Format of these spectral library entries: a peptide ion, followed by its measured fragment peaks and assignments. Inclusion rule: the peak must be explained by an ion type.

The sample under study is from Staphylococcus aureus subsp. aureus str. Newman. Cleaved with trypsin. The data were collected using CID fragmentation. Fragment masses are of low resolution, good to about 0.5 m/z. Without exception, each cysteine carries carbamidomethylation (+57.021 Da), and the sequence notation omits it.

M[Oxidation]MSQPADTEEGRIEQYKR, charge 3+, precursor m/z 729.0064
279.1  0.07 b2 | 366.2  0.05 b3 | 494.2  0.06 b4 | 705.1  0.09 y11^2 | 777.2  0.04 b7 | 797.8  0.03 y13^2
846.7  1.00 y14^2 | 910.7  0.23 y15^2 | 954.2  0.65 y16^2
ID confidence: good, 85%
Other contenders: MM[Oxidation]SQPADTEEGRIEQYKR, speculative, 15%